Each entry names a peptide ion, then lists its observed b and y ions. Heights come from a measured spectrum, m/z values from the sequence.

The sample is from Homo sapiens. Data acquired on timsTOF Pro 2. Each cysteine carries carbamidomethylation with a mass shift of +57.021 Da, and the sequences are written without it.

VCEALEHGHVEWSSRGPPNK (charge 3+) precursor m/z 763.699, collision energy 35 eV
m/z=389.149, I=52 [b3+] | m/z=455.261, I=73 [y4+] | m/z=631.285, I=100 [b11++] | m/z=668.384, I=19 [y6+] | m/z=755.416, I=79 [y7+] | m/z=794.392, I=31 [y14++] | m/z=842.448, I=42 [y8+] | m/z=858.914, I=77 [y15++]
m/z=950.974, I=44 [y17++] | m/z=1015.496, I=71 [y18++] | m/z=1028.527, I=70 [y9+] | m/z=1157.570, I=42 [y10+] | m/z=1256.638, I=56 [y11+]

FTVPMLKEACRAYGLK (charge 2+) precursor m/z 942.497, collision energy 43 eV
m/z=445.245, I=100 [b4+] | m/z=480.282, I=68 [y4+] | m/z=689.369, I=43 [b6+] | m/z=817.464, I=45 [b7+] | m/z=1067.530, I=62 [y9+] | m/z=1195.625, I=48 [y10+]

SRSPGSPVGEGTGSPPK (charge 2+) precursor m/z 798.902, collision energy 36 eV
m/z=341.218, I=85 [y3+] | m/z=485.247, I=72 [b5+] | m/z=643.341, I=65 [y7+] | m/z=768.400, I=65 [b8+] | m/z=829.405, I=52 [y9+] | m/z=954.464, I=100 [b10+] | m/z=1025.526, I=75 [y11+] | m/z=1256.587, I=75 [b14+]

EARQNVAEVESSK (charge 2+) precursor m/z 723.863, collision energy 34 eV
m/z=321.177, I=68 [y3+] | m/z=678.330, I=67 [y6+] | m/z=749.368, I=96 [y7+] | m/z=898.438, I=97 [b8+] | m/z=1126.549, I=100 [b10+]

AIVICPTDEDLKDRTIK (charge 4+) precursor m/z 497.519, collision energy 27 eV
m/z=284.197, I=49 [b3+] | m/z=361.245, I=17 [y3+] | m/z=397.281, I=18 [b4+] | m/z=437.279, I=33 [y7++] | m/z=517.346, I=29 [y4+] | m/z=557.312, I=5 [b5+] | m/z=559.314, I=26 [y9++] | m/z=616.828, I=27 [y10++]
m/z=632.373, I=36 [y5+] | m/z=654.364, I=13 [b6+] | m/z=667.352, I=30 [y11++] | m/z=715.878, I=100 [y12++] | m/z=760.468, I=24 [y6+] | m/z=795.893, I=85 [y13++] | m/z=852.435, I=22 [y14++] | m/z=873.552, I=7 [y7+]
m/z=988.579, I=17 [y8+] | m/z=1117.621, I=9 [y9+] | m/z=1232.648, I=17 [y10+] | m/z=1333.696, I=12 [y11+] | m/z=1430.749, I=5 [y12+]

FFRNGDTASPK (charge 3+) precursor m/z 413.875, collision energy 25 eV
m/z=331.198, I=100 [y3+] | m/z=338.169, I=63 [y7++] | m/z=402.235, I=52 [y4+] | m/z=451.245, I=62 [b3+] | m/z=473.241, I=82 [y9++] | m/z=503.282, I=49 [y5+] | m/z=546.775, I=77 [y10++] | m/z=618.309, I=7 [y6+]
m/z=737.337, I=54 [b6+] | m/z=789.374, I=49 [y8+] | m/z=838.384, I=51 [b7+] | m/z=909.421, I=18 [b8+] | m/z=996.453, I=34 [b9+]

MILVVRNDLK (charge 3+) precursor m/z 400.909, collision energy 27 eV
m/z=245.137, I=29 [y4++] | m/z=422.256, I=100 [y7++] | m/z=478.798, I=73 [y8++] | m/z=489.267, I=63 [y4+] | m/z=645.368, I=32 [y5+] | m/z=744.436, I=98 [y6+] | m/z=826.497, I=55 [b7+] | m/z=843.505, I=57 [y7+]
m/z=956.589, I=45 [y8+]